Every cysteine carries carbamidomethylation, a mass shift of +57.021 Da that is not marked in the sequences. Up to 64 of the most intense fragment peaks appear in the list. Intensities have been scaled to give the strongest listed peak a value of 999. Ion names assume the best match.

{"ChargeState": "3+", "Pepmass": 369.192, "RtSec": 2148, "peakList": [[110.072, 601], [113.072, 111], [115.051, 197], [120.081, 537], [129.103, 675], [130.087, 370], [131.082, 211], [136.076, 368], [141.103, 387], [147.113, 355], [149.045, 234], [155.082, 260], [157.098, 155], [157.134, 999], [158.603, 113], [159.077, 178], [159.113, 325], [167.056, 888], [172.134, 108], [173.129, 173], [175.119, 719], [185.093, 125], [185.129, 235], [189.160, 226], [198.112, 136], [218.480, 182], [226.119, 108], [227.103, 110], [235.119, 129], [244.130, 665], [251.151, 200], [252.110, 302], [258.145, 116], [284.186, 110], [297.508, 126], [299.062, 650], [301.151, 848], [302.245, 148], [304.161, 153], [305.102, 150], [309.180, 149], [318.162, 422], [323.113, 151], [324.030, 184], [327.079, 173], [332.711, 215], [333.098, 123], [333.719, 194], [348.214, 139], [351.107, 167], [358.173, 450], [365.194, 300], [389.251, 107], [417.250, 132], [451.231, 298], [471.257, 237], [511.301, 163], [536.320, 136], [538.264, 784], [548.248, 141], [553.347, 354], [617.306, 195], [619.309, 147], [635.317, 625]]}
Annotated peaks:
y1 175.119
y2 304.161
y3 451.231
y3^2+ 226.119
y4 538.264
y5 635.317
y5^2+ 318.162
b2 358.173
b3 471.257
y5-H2O 617.306
imm(F) 120.081
First choice: K[GG]DIPSFER - near certain, 99%
Molecular formula: C48H76N14O16; Bond coverage: 6 of 7; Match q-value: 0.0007; Protein match: 26S proteasome non-ATPase regulatory subunit 8 (PSMD8, P48556); Taxon: Homo sapiens

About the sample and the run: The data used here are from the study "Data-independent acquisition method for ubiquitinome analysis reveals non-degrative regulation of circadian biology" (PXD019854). organism=Homo sapiens. Recorded for this sample: strain: U2OS; material: cells; treatment: MG132 (proteasome inhibitor); dose: 10 µM; time: 4 h; medium: DMEM with 10% fetal bovine serum; extract: diGly (K-ε-GG) antibody enrichment; fraction: pool P1. The protein sample was treated with trypsin for digestion. Setup: Q Exactive, HCD.